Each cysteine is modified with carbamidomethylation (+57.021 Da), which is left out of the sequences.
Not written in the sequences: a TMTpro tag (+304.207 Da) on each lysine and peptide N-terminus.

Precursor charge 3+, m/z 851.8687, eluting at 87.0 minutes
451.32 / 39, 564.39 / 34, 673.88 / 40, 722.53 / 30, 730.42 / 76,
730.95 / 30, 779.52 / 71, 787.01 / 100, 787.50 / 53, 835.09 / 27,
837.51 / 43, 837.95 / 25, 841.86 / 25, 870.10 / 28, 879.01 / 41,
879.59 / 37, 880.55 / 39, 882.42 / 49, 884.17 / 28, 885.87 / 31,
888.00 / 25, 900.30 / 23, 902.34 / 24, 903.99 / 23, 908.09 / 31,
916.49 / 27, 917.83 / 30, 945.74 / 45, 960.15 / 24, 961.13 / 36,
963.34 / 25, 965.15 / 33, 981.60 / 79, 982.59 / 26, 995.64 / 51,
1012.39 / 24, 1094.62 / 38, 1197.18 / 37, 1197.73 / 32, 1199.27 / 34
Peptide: DIKPGNLLLTTGGTLK
Assignment confidence: very high
Mods: only the fixed ones
Elemental formula: C97[13C]21H204N22[15N]6O32
Cleavages seen: 8 of 15
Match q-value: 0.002
Organism: Macaca mulatta
Precursor neutral mass: 2552.584 Da
Stretches of unproven order: D1-L7, G13-T14
Assignments:
y1: 451.32
y2: 564.39
y4: 722.53
y5: 779.52
y6: 880.55
y7: 981.60
y8: 1094.62
b7(2+): 673.88
b8(2+): 730.42
b9(2+): 787.01
b10(2+): 837.51
b11(2+): 888.00
b12(2+): 916.49
b14(2+): 995.64
y7 iso1: 982.59

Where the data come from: Sample from Macaca mulatta. The sample: run type: fraction series; material: seminal fluid; mixed conditions: pre-THC, moderate THC, heavy THC and post-discontinuation samples plus pooled reference. Digestion enzyme: trypsin. The mass spectrometer was Orbitrap Fusion. Fragment masses are of low resolution, good to about 0.5 m/z.